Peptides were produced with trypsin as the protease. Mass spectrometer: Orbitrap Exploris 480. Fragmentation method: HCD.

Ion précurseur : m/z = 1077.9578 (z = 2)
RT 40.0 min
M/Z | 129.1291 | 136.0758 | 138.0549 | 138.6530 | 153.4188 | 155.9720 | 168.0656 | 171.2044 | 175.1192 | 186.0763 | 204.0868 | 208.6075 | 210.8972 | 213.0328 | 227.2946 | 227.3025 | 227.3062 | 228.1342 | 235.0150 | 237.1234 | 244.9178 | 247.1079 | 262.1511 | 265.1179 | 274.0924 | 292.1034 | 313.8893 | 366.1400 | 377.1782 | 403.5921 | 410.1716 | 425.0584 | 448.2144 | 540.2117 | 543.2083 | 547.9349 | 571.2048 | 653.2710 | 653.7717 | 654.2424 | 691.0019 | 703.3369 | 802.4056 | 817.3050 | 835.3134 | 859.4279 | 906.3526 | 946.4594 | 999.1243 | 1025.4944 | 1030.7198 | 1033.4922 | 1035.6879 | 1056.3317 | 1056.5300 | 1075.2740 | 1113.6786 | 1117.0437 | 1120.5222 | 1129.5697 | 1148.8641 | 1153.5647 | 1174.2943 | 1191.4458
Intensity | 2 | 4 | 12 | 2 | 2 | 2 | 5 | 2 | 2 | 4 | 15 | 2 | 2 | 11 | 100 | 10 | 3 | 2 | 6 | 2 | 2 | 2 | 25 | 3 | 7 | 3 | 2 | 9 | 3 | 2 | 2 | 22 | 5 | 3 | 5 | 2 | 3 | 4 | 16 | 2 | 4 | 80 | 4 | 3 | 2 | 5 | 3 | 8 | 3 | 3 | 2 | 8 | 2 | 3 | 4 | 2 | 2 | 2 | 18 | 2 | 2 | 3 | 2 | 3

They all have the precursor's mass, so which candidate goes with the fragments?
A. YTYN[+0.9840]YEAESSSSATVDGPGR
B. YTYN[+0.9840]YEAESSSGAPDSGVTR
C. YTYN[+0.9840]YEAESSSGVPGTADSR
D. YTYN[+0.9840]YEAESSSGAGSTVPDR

C, sequence YTYN[+0.9840]YEAESSSGVPGTADSR. Matched fragment ions of the b and y series: 9 for A, 10 for B, 14 for C and 10 for D.

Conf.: 0.99
Peak assignments: {"136.08": "immonium Y", "175.12": "y1", "237.12": "a2", "247.11": "b2-H2O", "262.15": "y2", "265.12": "b2", "377.18": "y3", "410.17": "b3-H2O", "448.21": "y4", "543.21": "b4", "571.20": "int YN[+0.9840]YE", "703.34": "y7", "802.41": "y8", "817.31": "b6-H2O", "835.31": "b6", "859.43": "y9", "906.35": "b7", "946.46": "y10", "1033.49": "y11", "1120.52": "y12", "1191.45": "b10-H2O"}